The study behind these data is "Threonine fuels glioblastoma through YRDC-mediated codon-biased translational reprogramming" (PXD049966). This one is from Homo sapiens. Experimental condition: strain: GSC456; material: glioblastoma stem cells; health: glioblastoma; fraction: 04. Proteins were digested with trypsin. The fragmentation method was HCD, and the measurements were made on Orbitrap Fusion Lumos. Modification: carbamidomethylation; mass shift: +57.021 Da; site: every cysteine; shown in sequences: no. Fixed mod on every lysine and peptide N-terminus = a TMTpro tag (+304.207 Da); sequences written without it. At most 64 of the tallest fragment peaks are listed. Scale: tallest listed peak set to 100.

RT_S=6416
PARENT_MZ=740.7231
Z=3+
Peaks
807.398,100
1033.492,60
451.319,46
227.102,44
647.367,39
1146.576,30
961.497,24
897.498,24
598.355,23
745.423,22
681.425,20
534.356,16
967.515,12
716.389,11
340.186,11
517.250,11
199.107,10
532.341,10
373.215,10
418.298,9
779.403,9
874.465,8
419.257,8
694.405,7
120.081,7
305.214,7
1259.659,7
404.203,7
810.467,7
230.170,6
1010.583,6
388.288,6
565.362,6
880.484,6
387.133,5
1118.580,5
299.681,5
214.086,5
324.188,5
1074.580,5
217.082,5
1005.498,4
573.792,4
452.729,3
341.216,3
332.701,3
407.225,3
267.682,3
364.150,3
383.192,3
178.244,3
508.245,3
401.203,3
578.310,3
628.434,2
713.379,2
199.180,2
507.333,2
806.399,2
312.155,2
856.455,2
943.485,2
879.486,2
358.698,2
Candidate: NLDCPELISEFM[Oxidation]K, 0.99
PTMs: oxidation on M12 | Calculated mass: 2219.1463 Da | Error: +0.5 ppm | Matched intensity: 81% | Backbone bonds with an ion: 11 of 12 | Taxon: Homo sapiens
What each peak is:
  120.081 Imm-F
  199.107 internal-PE-CO
  217.082 internal-SE
  227.102 internal-PE
  267.682 y2-CH4SO 2+
  299.681 y2 2+
  305.214 cleaved tag
  340.186 internal-PEL
  341.216 y3-CH4SO 2+
  364.150 internal-SEF
  373.215 y3 2+
  387.133 internal-CPE
  419.257 b1
  451.319 y1
  532.341 b2
  534.356 y2-CH4SO
  598.355 y2
  647.367 b3
  681.425 y3-CH4SO
  745.423 y3
  779.403 a4
  807.398 b4
  810.467 y4-CH4SO
  856.455 y4-H2O
  874.465 y4
  897.498 y5-CH4SO
  943.485 y5-H2O
  961.497 y5
  1005.498 a6
  1010.583 y6-CH4SO
  1033.492 b6
  1074.580 y6
  1118.580 a7
  1146.576 b7
  1259.659 b8